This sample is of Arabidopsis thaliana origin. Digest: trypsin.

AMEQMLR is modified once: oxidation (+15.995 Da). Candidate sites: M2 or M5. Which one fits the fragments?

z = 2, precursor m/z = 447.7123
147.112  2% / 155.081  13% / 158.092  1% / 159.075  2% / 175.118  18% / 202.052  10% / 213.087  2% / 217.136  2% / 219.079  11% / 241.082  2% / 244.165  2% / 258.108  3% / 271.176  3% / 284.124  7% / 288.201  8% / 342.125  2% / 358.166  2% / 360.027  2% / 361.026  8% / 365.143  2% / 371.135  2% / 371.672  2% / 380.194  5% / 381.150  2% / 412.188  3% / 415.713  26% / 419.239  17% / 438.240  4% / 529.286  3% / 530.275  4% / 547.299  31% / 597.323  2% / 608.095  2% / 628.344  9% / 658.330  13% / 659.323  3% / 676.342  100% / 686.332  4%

The observation of y3 at 419.239, y4 at 547.299 and y5 at 676.342 is consistent with M2 and inconsistent with M5. The peptide is AM[+15.9949]EQMLR, with the modification on M2.

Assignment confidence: very high
Peak annotations: b2-CH4SO 155.081, y1-NH3 158.092, y1 175.118, b2 219.079, EQ internal 258.108, y2-NH3 271.176, b3-CH4SO 284.124, y2 288.201, y6-CH4SO++ 380.194, y6++ 412.188, p-CH4SO++ 415.713, y3 419.239, y4-H2O 529.286, y4-NH3 530.275, y4 547.299, y5-H2O 658.330, y5 676.342